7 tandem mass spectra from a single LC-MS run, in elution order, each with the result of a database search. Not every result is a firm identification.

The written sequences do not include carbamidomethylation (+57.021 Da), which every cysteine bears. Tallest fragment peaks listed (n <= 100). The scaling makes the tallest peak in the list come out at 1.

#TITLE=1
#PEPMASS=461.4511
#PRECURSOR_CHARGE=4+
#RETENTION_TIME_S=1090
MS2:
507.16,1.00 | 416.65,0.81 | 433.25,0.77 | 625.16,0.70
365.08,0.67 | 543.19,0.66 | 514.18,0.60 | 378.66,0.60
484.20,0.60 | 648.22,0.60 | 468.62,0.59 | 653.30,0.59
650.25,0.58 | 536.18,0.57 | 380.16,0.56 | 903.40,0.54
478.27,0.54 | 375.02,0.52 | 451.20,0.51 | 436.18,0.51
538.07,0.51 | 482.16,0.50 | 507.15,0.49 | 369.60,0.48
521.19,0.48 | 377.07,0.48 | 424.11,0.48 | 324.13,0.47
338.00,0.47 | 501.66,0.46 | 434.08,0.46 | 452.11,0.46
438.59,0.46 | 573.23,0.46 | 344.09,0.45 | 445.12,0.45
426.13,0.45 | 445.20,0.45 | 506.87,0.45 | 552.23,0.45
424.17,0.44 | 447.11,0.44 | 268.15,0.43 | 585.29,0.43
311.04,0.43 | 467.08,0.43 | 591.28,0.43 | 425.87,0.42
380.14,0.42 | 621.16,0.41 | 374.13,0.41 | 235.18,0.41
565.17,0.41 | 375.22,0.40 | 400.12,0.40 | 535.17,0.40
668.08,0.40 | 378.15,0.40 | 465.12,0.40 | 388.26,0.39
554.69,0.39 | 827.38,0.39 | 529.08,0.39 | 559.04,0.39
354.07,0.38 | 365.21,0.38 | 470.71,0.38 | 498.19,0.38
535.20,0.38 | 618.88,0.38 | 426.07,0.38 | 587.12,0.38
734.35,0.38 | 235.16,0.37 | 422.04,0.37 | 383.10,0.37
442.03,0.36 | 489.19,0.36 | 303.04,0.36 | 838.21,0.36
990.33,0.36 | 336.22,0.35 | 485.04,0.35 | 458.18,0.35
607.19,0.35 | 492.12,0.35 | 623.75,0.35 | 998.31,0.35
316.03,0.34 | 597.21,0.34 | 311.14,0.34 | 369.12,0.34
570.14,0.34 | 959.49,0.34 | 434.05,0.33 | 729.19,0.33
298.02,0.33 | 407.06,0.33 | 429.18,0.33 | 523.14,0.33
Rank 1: unidentified
Observed mass: 1841.775 Da

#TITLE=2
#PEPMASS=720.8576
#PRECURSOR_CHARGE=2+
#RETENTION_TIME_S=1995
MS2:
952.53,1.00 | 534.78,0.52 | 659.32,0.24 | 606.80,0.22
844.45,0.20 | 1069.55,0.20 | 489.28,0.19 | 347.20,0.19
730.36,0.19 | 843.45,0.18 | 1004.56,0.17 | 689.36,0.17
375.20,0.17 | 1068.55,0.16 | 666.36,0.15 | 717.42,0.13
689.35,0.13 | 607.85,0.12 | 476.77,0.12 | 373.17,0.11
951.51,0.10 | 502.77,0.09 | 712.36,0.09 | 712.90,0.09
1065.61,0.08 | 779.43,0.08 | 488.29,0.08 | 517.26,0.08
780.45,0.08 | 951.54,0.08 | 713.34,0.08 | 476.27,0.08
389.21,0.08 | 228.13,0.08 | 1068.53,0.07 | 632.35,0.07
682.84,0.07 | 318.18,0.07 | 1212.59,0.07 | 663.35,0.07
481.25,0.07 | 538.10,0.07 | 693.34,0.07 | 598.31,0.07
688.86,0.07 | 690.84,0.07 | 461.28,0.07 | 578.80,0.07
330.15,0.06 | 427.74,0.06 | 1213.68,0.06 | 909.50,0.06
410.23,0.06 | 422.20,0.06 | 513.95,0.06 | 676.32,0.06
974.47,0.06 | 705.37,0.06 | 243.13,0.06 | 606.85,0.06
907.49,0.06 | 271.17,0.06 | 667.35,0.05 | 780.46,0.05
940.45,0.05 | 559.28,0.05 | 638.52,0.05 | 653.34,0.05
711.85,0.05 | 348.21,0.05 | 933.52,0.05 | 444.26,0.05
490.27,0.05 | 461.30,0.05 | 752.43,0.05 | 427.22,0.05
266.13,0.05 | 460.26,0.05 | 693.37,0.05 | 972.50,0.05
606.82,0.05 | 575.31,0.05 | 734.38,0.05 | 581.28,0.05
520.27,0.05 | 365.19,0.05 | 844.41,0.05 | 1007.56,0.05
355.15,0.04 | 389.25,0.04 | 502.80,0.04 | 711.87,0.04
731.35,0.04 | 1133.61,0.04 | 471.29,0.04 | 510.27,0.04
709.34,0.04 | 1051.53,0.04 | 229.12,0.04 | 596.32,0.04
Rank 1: no peptide assigned
Observed mass: 1439.701 Da
Some peaks fit a peptide that may have been co-isolated: GVAFLPHQTVTIR, 2+, precursor 719.90. Ions: b3 228.13, y3 389.25, b5 488.29, b9 951.51, y8 951.54

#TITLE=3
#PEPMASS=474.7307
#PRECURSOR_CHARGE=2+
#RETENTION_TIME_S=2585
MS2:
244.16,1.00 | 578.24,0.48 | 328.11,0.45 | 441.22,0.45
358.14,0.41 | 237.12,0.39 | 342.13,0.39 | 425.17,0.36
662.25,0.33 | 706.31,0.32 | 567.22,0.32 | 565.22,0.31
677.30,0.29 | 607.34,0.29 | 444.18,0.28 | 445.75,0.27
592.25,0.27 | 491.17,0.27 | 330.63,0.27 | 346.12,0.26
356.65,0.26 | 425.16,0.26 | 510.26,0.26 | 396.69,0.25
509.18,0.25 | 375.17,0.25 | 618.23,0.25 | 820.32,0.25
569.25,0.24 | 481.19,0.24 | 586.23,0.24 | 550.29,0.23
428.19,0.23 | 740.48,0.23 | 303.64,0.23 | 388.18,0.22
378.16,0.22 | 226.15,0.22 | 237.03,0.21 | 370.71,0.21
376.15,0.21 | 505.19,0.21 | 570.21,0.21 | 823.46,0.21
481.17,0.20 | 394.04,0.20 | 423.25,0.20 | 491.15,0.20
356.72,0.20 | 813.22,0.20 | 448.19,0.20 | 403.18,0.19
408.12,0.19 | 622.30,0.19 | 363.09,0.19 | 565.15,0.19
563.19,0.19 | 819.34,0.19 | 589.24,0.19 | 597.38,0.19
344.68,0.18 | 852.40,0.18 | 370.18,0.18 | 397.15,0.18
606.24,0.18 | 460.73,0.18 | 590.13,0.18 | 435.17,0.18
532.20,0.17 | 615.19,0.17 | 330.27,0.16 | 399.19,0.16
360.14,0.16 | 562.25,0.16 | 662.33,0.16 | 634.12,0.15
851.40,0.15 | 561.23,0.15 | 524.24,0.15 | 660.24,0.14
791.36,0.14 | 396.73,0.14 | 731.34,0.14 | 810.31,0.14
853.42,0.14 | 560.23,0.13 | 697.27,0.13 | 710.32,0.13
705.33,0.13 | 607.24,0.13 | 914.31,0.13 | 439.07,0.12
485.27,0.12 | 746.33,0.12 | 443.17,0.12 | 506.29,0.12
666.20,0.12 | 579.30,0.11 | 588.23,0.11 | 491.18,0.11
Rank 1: not identified
Observed mass: 947.447 Da

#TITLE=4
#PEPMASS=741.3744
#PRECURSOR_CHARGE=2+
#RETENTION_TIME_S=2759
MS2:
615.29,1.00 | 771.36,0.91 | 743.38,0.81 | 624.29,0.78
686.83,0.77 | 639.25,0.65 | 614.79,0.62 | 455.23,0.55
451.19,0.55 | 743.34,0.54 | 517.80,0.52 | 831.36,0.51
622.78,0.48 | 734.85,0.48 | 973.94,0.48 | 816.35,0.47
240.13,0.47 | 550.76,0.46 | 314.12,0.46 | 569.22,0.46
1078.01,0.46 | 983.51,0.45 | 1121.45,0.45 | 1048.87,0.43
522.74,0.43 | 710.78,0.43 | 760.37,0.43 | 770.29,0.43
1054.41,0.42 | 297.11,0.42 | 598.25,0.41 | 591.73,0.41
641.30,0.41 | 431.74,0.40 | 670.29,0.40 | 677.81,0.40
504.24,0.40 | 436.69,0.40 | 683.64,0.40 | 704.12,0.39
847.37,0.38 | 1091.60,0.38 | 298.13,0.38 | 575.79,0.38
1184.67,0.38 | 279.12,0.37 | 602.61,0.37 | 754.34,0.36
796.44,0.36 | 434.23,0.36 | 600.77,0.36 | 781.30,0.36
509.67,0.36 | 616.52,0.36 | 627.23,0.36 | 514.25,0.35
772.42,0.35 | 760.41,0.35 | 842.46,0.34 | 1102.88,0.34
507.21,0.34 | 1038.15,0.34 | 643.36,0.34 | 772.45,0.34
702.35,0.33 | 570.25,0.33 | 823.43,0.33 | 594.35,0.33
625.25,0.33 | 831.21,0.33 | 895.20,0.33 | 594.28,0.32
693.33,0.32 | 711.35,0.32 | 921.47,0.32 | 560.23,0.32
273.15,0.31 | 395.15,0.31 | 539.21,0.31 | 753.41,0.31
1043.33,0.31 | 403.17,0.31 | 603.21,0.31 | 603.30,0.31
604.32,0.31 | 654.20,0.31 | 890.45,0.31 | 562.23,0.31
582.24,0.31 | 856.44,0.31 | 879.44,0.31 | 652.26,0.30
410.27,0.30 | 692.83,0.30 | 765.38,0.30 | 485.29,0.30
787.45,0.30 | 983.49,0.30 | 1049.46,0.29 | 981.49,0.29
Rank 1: none found
Observed mass: 1480.734 Da

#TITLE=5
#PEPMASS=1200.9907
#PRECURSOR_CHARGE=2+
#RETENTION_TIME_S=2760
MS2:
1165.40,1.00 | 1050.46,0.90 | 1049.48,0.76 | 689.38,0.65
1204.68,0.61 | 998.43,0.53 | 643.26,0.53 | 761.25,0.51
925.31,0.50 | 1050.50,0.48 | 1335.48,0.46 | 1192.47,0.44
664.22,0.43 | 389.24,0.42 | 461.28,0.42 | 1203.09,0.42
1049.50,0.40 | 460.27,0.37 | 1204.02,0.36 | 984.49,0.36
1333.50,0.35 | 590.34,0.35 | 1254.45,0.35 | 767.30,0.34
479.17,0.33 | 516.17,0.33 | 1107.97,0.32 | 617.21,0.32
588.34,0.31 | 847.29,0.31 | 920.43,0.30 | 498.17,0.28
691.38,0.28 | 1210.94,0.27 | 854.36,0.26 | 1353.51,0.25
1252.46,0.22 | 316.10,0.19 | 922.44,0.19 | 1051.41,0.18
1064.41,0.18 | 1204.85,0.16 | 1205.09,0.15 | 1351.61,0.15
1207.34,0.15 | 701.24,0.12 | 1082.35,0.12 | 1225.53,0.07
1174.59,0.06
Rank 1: no confident match
Observed mass: 2399.967 Da

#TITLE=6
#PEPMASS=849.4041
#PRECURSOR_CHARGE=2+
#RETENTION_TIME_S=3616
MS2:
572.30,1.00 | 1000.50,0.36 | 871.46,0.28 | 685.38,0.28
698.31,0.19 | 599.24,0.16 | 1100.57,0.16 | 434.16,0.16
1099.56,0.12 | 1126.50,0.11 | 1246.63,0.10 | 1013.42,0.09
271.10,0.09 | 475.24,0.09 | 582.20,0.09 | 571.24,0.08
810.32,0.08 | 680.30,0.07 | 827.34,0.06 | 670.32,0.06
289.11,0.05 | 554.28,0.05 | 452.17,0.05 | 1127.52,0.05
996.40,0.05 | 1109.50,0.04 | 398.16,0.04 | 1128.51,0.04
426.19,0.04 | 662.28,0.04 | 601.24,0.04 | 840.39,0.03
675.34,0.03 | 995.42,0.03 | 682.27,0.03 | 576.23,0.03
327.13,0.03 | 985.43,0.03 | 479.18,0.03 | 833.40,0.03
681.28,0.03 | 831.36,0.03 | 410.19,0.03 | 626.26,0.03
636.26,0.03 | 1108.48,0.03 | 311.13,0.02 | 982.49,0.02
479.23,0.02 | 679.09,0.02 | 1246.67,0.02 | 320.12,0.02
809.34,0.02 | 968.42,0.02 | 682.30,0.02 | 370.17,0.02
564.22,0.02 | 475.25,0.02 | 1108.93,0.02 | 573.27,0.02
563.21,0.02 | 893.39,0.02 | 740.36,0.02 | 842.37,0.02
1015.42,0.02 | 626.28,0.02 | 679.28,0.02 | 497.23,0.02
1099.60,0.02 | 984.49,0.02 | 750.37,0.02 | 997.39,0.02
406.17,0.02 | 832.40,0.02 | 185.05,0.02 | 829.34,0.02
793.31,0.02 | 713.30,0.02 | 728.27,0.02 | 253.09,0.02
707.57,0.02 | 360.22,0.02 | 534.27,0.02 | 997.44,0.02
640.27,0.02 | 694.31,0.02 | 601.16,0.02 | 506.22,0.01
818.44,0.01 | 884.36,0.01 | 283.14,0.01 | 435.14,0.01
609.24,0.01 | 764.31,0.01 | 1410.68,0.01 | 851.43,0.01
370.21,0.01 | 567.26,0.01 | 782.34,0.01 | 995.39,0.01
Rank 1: not identified
Observed mass: 1696.794 Da

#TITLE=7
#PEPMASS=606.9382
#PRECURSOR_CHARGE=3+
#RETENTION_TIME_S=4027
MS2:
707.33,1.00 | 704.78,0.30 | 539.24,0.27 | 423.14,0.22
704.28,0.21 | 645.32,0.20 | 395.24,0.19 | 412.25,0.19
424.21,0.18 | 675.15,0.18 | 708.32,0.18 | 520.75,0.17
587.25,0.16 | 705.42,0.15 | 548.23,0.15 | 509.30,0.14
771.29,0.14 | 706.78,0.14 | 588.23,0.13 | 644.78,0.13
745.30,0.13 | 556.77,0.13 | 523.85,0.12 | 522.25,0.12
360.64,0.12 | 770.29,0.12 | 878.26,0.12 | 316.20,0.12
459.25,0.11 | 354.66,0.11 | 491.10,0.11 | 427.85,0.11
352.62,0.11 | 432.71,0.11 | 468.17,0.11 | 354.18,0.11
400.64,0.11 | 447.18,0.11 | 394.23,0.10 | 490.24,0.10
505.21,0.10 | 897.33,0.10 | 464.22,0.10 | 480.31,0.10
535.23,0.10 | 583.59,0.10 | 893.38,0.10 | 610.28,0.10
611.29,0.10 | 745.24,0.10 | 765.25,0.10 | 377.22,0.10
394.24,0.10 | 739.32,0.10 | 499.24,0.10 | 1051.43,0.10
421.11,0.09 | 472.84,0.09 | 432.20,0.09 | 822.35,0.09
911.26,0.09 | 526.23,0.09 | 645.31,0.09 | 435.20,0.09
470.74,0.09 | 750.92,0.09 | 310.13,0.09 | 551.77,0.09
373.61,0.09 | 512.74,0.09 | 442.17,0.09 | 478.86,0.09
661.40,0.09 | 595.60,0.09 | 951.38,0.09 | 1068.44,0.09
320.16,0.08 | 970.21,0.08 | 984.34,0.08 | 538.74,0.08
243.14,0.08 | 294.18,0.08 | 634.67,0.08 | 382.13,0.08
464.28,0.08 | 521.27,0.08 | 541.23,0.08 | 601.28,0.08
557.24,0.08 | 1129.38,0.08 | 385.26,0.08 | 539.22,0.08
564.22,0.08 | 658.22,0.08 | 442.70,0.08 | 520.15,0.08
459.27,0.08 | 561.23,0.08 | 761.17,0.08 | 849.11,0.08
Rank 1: unassigned
Observed mass: 1817.793 Da

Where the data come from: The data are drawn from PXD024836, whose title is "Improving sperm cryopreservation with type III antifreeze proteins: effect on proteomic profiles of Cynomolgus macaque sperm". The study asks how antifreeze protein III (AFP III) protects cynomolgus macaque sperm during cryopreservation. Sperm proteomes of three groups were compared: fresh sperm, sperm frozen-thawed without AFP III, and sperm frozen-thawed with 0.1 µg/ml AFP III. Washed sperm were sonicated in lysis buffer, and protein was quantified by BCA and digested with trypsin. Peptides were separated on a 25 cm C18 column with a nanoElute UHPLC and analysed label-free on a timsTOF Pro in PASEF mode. Conditions of this sample: organism: Macaca fascicularis; material: sperm. Proteins were digested with trypsin. The mass spectrometer was timsTOF Pro.